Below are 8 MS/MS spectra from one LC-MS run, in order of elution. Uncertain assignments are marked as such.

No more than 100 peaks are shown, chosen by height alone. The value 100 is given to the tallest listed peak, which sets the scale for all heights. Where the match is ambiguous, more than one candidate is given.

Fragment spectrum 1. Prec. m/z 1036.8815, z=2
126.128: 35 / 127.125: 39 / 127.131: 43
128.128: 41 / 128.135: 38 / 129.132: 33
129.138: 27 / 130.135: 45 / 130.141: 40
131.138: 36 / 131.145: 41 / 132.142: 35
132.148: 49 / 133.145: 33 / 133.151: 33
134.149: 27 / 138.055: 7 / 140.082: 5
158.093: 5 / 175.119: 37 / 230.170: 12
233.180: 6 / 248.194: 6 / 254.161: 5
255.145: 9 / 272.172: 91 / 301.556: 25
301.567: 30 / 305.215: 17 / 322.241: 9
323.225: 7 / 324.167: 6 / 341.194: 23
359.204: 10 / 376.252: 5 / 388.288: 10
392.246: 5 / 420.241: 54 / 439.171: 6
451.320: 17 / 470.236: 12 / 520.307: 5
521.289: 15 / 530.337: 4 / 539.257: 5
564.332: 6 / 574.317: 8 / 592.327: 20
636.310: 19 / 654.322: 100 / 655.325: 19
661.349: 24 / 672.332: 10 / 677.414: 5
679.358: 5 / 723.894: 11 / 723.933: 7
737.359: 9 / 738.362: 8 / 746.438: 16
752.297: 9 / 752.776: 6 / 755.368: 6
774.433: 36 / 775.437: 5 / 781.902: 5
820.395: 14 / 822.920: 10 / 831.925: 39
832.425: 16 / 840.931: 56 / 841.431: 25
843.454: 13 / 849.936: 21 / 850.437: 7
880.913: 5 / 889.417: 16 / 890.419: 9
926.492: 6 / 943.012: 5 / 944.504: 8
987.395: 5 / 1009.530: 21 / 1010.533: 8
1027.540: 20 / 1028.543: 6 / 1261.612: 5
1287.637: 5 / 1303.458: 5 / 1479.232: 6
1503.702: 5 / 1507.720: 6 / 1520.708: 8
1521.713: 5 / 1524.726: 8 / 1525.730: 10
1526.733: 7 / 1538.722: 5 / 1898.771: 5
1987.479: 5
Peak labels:
y1: 175.119
y2: 272.172
y3: 439.171
y6: 752.297
b1: 420.241
b2: 521.289
b3: 592.327
y1-17: 158.093
y2-18: 254.161
y2-17: 255.145
y3-98: 341.194
y4-98: 470.236
y6-98: 654.322
y7-98: 755.368
b3-18: 574.317
b4-98: 661.349
b5-98: 774.433
b8-18: 1303.458
a1: 392.246
a3: 564.332
cleaved tag: 305.215
tag reporter: 126.128
tag reporter: 127.125
tag reporter: 127.131
tag reporter: 128.128
tag reporter: 128.135
tag reporter: 129.132
tag reporter: 129.138
tag reporter: 130.135
tag reporter: 130.141
tag reporter: 131.138
tag reporter: 131.145
tag reporter: 132.142
tag reporter: 132.148
tag reporter: 133.145
tag reporter: 133.151
tag reporter: 134.149
y6-98+i: 655.325
b5-98+i: 775.437
Interpretation: (+304.21)-DTAS(+79.97)LS(+79.97)T(+79.97)TPSES(+79.97)PR (possible); or (+304.21)-DTASLS(+79.97)T(+79.97)T(+79.97)PSES(+79.97)PR (unlikely); or (+304.21)-DTAS(+79.97)LS(+79.97)TT(+79.97)PSES(+79.97)PR (unlikely); or (+304.21)-DTAS(+79.97)LST(+79.97)T(+79.97)PSES(+79.97)PR (unlikely)
The doubt is over which residue is modified.
Species: Mus musculus
Measured neutral mass: 2071.748 Da

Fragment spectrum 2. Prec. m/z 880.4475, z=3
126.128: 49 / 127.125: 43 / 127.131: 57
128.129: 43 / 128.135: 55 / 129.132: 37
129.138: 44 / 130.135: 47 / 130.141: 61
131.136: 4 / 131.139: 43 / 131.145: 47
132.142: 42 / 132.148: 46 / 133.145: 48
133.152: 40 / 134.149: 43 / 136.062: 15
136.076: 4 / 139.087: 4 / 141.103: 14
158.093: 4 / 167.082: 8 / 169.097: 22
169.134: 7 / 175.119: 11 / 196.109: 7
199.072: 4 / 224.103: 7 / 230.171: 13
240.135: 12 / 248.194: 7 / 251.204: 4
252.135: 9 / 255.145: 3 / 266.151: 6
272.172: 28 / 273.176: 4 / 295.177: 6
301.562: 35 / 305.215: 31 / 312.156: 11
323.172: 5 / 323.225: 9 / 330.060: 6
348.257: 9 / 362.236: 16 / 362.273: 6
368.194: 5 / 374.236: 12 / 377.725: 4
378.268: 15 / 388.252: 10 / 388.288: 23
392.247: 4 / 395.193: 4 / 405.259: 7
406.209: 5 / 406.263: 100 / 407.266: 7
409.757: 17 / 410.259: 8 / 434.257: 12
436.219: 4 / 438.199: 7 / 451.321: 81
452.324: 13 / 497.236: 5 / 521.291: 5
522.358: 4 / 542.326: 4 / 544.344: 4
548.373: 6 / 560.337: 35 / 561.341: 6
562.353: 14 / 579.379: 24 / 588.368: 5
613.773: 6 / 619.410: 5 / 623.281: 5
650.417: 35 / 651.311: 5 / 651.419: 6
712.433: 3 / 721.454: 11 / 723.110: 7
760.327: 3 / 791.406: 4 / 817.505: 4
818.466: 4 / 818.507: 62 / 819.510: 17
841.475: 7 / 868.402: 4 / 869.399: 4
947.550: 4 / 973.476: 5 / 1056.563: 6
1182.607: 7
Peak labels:
y1: 451.321
y2: 579.379
y3: 650.417
y4: 721.454
y5: 818.507
y5^2: 409.757
y6: 947.550
b1: 406.263
b3: 560.337
b6: 841.475
y2-17: 562.353
b3-18: 542.326
b10-98: 1182.607
a1: 378.268
internal-PA-28: 141.103
internal-PA: 169.097
internal-PAA: 240.135
internal-PGP: 252.135
internal-PVD: 312.156
internal-PAAQ: 368.194
internal-PGPPS: 436.219
cleaved tag: 305.215
tag reporter: 126.128
tag reporter: 127.125
tag reporter: 127.131
tag reporter: 128.129
tag reporter: 128.135
tag reporter: 129.132
tag reporter: 129.138
tag reporter: 130.135
tag reporter: 130.141
tag reporter: 131.136
tag reporter: 131.139
tag reporter: 131.145
tag reporter: 132.142
tag reporter: 132.148
tag reporter: 133.145
tag reporter: 133.152
tag reporter: 134.149
b1+i: 407.266
y5^2+i: 410.259
y1+i: 452.324
b3+i: 561.341
y3+i: 651.419
y5+i: 819.510
Interpretation: (+304.21)-TPGPPSS(+79.97)QGSPVDTQ(+0.98)PAAQK(+304.21) (possible); or (+304.21)-TPGPPSSQGS(+79.97)PVDTQPAAQK(+304.21) via the M+1 peak (unlikely)
Species: Mus musculus
Measured neutral mass: 2638.321 Da

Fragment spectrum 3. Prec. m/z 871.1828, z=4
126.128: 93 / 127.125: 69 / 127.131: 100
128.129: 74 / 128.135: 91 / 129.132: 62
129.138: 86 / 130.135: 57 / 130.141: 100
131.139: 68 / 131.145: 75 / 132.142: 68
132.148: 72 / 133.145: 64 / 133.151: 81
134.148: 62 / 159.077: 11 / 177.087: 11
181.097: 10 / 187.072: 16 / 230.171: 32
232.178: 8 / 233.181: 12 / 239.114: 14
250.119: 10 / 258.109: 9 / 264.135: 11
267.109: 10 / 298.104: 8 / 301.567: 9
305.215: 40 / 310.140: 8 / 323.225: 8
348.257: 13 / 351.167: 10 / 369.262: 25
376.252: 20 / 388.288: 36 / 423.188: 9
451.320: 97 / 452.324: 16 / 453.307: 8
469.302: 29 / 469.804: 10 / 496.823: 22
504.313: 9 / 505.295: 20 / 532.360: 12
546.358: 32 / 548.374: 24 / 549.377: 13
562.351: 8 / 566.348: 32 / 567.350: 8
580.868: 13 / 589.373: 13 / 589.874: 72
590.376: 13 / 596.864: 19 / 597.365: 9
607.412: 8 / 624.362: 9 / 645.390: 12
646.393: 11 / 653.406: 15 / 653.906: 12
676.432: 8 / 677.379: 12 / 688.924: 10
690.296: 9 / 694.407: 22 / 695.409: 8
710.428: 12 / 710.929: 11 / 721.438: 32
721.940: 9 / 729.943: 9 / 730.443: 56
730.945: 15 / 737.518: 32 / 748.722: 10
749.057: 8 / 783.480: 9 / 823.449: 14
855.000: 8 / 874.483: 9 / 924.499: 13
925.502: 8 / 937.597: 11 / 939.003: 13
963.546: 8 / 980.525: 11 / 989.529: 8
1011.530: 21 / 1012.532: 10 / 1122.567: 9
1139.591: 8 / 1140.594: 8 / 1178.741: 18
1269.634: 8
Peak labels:
y1: 451.320
y2: 566.348
y3: 694.407
y4: 823.449
y5: 924.499
y6: 1011.530
y7: 1139.591
b1: 376.252
b2: 505.295
b3: 937.597
b3^2: 469.302
b6^2: 596.864
b7^2: 653.406
b8^2: 710.428
y3-17: 677.379
y7-17: 1122.567
a1: 348.257
cleaved tag: 305.215
tag reporter: 126.128
tag reporter: 127.125
tag reporter: 127.131
tag reporter: 128.129
tag reporter: 128.135
tag reporter: 129.132
tag reporter: 129.138
tag reporter: 130.135
tag reporter: 130.141
tag reporter: 131.139
tag reporter: 131.145
tag reporter: 132.142
tag reporter: 132.148
tag reporter: 133.145
tag reporter: 133.151
tag reporter: 134.148
y1+i: 452.324
b3^2+i: 469.804
y2+i: 567.350
b6^2+i: 597.365
b7^2+i: 653.906
y3+i: 695.409
b8^2+i: 710.929
y5+i: 925.502
y6+i: 1012.532
y7+i: 1140.594
Interpretation: (+304.21)-AEK(+304.21)PSALNS(+79.97)EEETHEQSTEQDK(+304.21) via the M+2 peak (confident)
Mods: a TMTpro tag on the N-terminus, a TMTpro tag on K3, phosphorylation on S9 and a TMTpro tag on K22
Cleavages seen: 13 of 21
Species: Mus musculus
Measured neutral mass: 3480.702 Da (M+2 peak)

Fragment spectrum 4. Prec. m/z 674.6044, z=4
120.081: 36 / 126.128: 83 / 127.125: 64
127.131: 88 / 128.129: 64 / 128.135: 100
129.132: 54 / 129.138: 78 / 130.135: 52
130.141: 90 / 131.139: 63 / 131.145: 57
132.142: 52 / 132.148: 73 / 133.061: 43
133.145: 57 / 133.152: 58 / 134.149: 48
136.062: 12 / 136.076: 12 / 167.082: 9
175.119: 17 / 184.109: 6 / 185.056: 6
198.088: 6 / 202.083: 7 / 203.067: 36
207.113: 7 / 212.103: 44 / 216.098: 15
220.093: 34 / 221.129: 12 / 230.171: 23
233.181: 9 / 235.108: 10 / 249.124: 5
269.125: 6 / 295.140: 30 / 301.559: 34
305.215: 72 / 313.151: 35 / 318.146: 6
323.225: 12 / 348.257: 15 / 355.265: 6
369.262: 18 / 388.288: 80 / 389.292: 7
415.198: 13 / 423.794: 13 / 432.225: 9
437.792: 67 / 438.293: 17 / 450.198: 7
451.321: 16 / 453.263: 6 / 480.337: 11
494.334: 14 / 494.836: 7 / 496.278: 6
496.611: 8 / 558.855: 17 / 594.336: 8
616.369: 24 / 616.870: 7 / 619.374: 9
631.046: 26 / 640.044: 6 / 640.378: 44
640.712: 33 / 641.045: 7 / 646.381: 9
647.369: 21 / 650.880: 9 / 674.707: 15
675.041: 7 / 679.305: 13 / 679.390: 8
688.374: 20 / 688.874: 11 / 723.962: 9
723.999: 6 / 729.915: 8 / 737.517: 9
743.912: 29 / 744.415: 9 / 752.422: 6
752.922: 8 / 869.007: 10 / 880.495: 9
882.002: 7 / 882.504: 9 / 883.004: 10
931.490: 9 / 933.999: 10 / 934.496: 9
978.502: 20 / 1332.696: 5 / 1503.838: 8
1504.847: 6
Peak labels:
y2: 220.093
y6: 679.305
b1: 737.517
b1^2: 369.262
b2^2: 437.792
b3^2: 494.334
b4^2: 558.855
b5^2: 616.369
y2-18: 202.083
y2-17: 203.067
y4-18: 450.198
b6-98^2: 650.880
b7-98^2: 679.390
b8-98^2: 743.912
internal-PNT-18: 295.140
internal-PNT: 313.151
internal-GEK(+304.21): 619.374
immonium F: 120.081
cleaved tag: 305.215
tag reporter: 126.128
tag reporter: 127.125
tag reporter: 127.131
tag reporter: 128.129
tag reporter: 128.135
tag reporter: 129.132
tag reporter: 129.138
tag reporter: 130.135
tag reporter: 130.141
tag reporter: 131.139
tag reporter: 131.145
tag reporter: 132.142
tag reporter: 132.148
tag reporter: 133.145
tag reporter: 133.152
tag reporter: 134.149
b2^2+i: 438.293
b3^2+i: 494.836
b5^2+i: 616.870
b8-98^2+i: 744.415
Interpretation: (+304.21)-K(+304.21)HIEDS(+79.97)GEK(+304.21)PNTFSN (confident)
Mods: a TMTpro tag on the N-terminus, a TMTpro tag on K1, phosphorylation on S6 and a TMTpro tag on K9
Cleavages seen: 7 of 14
Species: Mus musculus
Measured neutral mass: 2694.388 Da
Peptide ends: one end was not made by the enzyme

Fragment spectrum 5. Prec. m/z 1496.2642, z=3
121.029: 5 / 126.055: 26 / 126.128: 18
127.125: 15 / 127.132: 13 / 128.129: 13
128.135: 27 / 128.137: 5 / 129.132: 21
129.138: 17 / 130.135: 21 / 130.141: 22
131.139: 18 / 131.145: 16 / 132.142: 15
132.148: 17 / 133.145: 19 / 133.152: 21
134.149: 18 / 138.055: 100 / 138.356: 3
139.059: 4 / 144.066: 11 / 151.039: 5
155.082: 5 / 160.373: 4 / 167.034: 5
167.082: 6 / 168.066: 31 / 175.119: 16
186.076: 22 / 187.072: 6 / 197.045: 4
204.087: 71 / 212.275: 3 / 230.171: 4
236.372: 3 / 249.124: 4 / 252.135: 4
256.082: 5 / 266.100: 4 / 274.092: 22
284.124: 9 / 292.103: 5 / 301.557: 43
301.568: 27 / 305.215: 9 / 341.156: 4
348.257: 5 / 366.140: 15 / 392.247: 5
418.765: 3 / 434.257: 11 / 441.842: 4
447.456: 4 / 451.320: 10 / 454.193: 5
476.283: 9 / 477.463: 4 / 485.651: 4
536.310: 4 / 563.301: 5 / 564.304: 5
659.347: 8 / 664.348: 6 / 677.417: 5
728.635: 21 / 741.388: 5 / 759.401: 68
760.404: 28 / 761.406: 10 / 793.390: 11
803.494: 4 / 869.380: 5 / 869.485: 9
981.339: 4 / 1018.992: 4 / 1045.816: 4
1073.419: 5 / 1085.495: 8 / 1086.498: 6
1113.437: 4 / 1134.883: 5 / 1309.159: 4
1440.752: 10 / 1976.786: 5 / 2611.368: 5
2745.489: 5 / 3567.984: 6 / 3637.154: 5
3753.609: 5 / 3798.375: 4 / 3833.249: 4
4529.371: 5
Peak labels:
y1: 175.119
y4: 476.283
y7: 759.401
b1: 434.257
b2: 563.301
b3: 664.348
b4: 793.390
b6: 1085.495
y7-18: 741.388
cleaved tag: 305.215
tag reporter: 126.128
tag reporter: 127.125
tag reporter: 127.132
tag reporter: 128.129
tag reporter: 128.135
tag reporter: 128.137
tag reporter: 129.132
tag reporter: 129.138
tag reporter: 130.135
tag reporter: 130.141
tag reporter: 131.139
tag reporter: 131.145
tag reporter: 132.142
tag reporter: 132.148
tag reporter: 133.145
tag reporter: 133.152
tag reporter: 134.149
b2+i: 564.304
y7+i: 760.404
y7+2i: 761.406
b6+i: 1086.498
Interpretation: (+304.21)-EETEYEYSGSEEEDDSHGEEGEPS(+79.97)S(+79.97)IM(+15.99)NVPGESTLR via the M+2 peak (unlikely); or (+304.21)-EETEYEY(+79.97)SGSEEEDDSHGEEGEPSS(+79.97)IM(+15.99)NVPGESTLR via the M+2 peak (unlikely); or (+304.21)-EETEYEYSGSEEEDDS(+79.97)HGEEGEPSS(+79.97)IM(+15.99)NVPGESTLR via the M+2 peak (unlikely); or (+304.21)-EETEYEYS(+79.97)GSEEEDDSHGEEGEPSS(+79.97)IM(+15.99)NVPGESTLR via the M+2 peak (unlikely)
The doubt is over which residue is modified.
Measured neutral mass: 4485.771 Da (M+2 peak)

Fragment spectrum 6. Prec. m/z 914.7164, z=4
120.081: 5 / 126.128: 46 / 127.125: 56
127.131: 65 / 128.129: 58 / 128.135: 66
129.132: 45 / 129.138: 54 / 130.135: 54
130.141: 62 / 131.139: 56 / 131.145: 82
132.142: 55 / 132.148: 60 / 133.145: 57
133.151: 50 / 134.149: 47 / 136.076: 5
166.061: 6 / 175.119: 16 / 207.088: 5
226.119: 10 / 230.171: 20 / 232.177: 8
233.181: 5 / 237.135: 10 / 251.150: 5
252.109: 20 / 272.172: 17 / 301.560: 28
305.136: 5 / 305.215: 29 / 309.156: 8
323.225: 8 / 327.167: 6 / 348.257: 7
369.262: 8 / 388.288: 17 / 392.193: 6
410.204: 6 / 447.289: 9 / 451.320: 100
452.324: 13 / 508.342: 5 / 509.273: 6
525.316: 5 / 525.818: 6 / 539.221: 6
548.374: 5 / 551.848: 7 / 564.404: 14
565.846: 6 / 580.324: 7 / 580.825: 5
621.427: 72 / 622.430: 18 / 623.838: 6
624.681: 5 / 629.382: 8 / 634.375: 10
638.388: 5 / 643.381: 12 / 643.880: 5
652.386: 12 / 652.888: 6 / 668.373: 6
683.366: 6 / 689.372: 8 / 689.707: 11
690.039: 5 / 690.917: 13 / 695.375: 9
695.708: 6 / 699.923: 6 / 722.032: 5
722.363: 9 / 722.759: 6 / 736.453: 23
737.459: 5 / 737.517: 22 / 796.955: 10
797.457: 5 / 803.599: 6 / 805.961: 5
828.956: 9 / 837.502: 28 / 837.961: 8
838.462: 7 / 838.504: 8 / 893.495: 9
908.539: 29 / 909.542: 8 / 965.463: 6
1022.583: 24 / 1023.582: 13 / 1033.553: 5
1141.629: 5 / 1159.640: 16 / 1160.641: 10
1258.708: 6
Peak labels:
y1: 451.320
y2: 564.404
y3: 621.427
y4: 736.453
y5: 837.502
y6: 908.539
y7: 1022.583
y8: 1159.640
y8^2: 580.324
y9: 1258.708
b1: 737.517
b1^2: 369.262
y8-18: 1141.629
b3-98^2: 447.289
b6-98^2: 623.838
internal-PQT-18: 309.156
internal-PQT: 327.167
cleaved tag: 305.215
tag reporter: 126.128
tag reporter: 127.125
tag reporter: 127.131
tag reporter: 128.129
tag reporter: 128.135
tag reporter: 129.132
tag reporter: 129.138
tag reporter: 130.135
tag reporter: 130.141
tag reporter: 131.139
tag reporter: 131.145
tag reporter: 132.142
tag reporter: 132.148
tag reporter: 133.145
tag reporter: 133.151
tag reporter: 134.149
y1+i: 452.324
y8^2+i: 580.825
y3+i: 622.430
y4+i: 737.459
y5+i: 838.504
y6+i: 909.542
y7+i: 1023.582
y8+i: 1160.641
Interpretation: (+304.21)-K(+304.21)SS(+79.97)SS(+79.97)VHLM(+15.99)EPQTTVVHNATDGIK(+304.21) via the M+1 peak (unlikely); or (+304.21)-K(+304.21)SS(+79.97)S(+79.97)SVHLM(+15.99)EPQTTVVHNATDGIK(+304.21) via the M+1 peak (unlikely); or (+304.21)-K(+304.21)S(+79.97)SSS(+79.97)VHLM(+15.99)EPQTTVVHNATDGIK(+304.21) via the M+1 peak (unlikely); or (+304.21)-K(+304.21)S(+79.97)SS(+79.97)SVHLM(+15.99)EPQTTVVHNATDGIK(+304.21) via the M+1 peak (unlikely)
The doubt is over which residue is modified.
Measured neutral mass: 3654.836 Da (M+1 peak)

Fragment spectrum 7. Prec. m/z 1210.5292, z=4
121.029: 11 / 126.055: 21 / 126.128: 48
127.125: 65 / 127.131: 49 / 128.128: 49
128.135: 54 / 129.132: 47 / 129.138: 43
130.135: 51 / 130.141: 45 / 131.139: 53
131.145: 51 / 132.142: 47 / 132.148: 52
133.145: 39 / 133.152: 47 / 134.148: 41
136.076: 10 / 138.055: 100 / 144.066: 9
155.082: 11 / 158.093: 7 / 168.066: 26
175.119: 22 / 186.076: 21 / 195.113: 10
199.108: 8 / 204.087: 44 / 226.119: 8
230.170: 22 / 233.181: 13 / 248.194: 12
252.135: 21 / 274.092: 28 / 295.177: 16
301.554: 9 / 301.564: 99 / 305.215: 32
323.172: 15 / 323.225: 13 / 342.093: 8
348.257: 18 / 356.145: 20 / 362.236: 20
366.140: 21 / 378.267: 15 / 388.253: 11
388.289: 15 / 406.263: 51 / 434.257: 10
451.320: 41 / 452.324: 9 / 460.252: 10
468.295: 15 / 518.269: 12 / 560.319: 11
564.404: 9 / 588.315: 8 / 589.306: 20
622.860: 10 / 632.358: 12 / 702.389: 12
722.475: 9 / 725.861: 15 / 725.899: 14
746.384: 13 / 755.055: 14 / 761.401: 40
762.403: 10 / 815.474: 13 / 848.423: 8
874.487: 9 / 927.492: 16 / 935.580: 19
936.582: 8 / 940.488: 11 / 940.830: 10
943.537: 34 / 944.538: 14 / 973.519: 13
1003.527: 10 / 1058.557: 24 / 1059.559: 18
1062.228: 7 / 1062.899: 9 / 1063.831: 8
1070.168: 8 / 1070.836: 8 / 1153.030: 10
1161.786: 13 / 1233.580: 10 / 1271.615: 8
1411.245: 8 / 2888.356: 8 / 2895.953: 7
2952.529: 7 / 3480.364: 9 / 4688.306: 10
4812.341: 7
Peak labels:
y1: 175.119
y5: 518.269
y6: 589.306
y7: 702.389
y8: 815.474
y9: 943.537
y10: 1058.557
b1: 406.263
b3: 632.358
b4: 761.401
b5: 874.487
b6: 1003.527
b8: 1233.580
y1-17: 158.093
a1: 378.267
internal-PEE: 356.145
immonium Y: 136.076
cleaved tag: 305.215
tag reporter: 126.128
tag reporter: 127.125
tag reporter: 127.131
tag reporter: 128.128
tag reporter: 128.135
tag reporter: 129.132
tag reporter: 129.138
tag reporter: 130.135
tag reporter: 130.141
tag reporter: 131.139
tag reporter: 131.145
tag reporter: 132.142
tag reporter: 132.148
tag reporter: 133.145
tag reporter: 133.152
tag reporter: 134.148
b4+i: 762.403
y9+i: 944.538
y10+i: 1059.559
Interpretation: (+304.21)-TPEELEDDS(+79.97)DFEQEDYDVRSRTS(+79.97)VQTEDDQLIAGQSAR via the M+1 peak (unlikely); or (+304.21)-TPEELEDDS(+79.97)DFEQEDYDVRS(+79.97)RTSVQTEDDQLIAGQSAR via the M+1 peak (unlikely); or (+304.21)-TPEELEDDS(+79.97)DFEQEDY(+79.97)DVRSRTSVQTEDDQLIAGQSAR via the M+1 peak (unlikely); or (+304.21)-TPEELEDDS(+79.97)DFEQEDYDVRSRTSVQT(+79.97)EDDQLIAGQSAR via the M+1 peak (unlikely)
The doubt is over which residue is modified.
Measured neutral mass: 4838.088 Da (M+1 peak)

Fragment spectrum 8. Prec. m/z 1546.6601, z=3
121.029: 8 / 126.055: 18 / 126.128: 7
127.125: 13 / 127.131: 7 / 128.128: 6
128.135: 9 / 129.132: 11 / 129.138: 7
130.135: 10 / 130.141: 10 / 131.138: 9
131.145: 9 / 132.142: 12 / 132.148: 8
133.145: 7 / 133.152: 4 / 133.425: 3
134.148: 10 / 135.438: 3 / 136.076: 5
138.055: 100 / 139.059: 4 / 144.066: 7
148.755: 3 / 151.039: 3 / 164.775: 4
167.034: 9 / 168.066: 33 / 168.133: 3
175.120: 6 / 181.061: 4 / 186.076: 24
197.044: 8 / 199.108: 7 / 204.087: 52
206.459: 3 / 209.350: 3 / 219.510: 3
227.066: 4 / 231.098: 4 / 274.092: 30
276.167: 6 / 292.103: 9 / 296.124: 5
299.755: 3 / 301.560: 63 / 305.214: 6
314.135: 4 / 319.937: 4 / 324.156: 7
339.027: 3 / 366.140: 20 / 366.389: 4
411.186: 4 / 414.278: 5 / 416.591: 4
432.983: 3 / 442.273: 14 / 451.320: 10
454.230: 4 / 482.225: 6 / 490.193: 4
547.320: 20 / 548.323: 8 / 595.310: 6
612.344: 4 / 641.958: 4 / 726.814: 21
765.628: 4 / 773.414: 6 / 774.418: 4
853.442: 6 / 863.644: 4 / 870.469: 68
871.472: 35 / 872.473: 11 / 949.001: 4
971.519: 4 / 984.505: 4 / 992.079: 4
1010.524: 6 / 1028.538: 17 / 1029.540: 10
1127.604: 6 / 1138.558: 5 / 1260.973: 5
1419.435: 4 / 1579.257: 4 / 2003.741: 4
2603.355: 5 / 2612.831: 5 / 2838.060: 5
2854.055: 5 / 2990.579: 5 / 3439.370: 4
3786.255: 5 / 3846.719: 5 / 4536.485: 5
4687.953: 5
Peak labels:
y1: 175.120
y2: 276.167
y5: 547.320
y7: 773.414
y8: 870.469
y9: 971.519
y10: 1028.538
y11: 1127.604
b1: 442.273
y8-17: 853.442
y10-18: 1010.524
b3-98: 612.344
a1: 414.278
internal-PES-18: 296.124
internal-PES: 314.135
internal-PPE: 324.156
internal-PPES: 411.186
internal-PPESA: 482.225
internal-PPESAI: 595.310
immonium Y: 136.076
cleaved tag: 305.214
tag reporter: 126.128
tag reporter: 127.125
tag reporter: 127.131
tag reporter: 128.128
tag reporter: 128.135
tag reporter: 129.132
tag reporter: 129.138
tag reporter: 130.135
tag reporter: 130.141
tag reporter: 131.138
tag reporter: 131.145
tag reporter: 132.142
tag reporter: 132.148
tag reporter: 133.145
tag reporter: 133.152
tag reporter: 134.148
y5+i: 548.323
y7+i: 774.418
y8+i: 871.472
y8+2i: 872.473
y10+i: 1029.540
Interpretation: (+304.21)-HTS(+79.97)DYEDTDTEGGAYTDQELDET(+79.97)LNDEVGTPPESAITR via the M+2 peak (unlikely); or (+304.21)-HTS(+79.97)DYEDTDTEGGAYT(+79.97)DQELDETLNDEVGTPPESAITR via the M+2 peak (unlikely); or (+304.21)-HTSDY(+79.97)EDTDTEGGAYTDQELDET(+79.97)LNDEVGTPPESAITR via the M+2 peak (unlikely); or (+304.21)-HTSDY(+79.97)EDTDTEGGAYT(+79.97)DQELDETLNDEVGTPPESAITR via the M+2 peak (unlikely)
The doubt is over which residue is modified.
Measured neutral mass: 4636.958 Da (M+2 peak)

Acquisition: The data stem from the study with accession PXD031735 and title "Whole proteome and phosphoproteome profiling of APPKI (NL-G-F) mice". The sample analysed here came from Mus musculus. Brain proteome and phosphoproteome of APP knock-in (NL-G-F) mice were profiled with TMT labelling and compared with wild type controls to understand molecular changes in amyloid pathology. Experimental condition: material: brain. Proteins were subjected to digestion with trypsin. Acquisition: HCD on Q Exactive HF.